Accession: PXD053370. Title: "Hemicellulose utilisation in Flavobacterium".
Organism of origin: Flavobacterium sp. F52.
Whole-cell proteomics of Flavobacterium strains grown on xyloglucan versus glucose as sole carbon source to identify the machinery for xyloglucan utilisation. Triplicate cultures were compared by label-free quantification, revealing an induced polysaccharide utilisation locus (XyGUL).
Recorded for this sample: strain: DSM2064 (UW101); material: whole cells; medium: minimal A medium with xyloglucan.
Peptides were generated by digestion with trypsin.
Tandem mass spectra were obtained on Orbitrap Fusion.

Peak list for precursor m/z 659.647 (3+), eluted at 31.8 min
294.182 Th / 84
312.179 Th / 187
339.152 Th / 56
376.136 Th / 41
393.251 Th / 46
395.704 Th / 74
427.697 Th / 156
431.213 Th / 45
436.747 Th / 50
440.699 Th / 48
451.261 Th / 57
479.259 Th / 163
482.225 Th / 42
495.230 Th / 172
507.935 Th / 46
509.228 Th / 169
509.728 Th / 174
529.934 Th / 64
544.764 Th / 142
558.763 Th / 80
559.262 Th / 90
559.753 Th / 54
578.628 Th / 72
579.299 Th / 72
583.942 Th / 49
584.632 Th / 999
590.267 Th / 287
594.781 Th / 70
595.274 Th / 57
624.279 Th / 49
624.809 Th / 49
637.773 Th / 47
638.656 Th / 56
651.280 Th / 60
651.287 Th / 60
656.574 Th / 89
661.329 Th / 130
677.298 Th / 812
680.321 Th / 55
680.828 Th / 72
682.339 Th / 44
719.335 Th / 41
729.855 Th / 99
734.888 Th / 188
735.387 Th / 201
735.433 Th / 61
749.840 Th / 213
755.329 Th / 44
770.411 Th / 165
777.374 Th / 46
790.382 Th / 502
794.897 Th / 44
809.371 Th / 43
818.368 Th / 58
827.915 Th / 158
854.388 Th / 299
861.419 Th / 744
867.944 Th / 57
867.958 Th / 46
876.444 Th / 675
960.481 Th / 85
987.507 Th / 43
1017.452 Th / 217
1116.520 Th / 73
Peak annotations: y2 (312.179), y4 (590.267), y5 (677.298), y5^2 (339.152), y6 (790.382), y7 (861.419), y7^2 (431.213), y8 (960.481), y12^2 (749.840), y13^2 (818.368), b4 (479.259), b7 (854.388), b7^2 (427.697), b8 (1017.452), b8^2 (509.228), b9 (1116.520), b9^2 (558.763), y13-H2O^2 (809.371), int PM[Oxidation]M (376.136), b8^2 iso1 (509.728), b9^2 iso1 (559.262)
Best match: VEIHPM[Oxidation]MYVALSYDHR - uncertain / VEIHPMM[Oxidation]YVALSYDHR - uncertain
The site of the modification is ambiguous.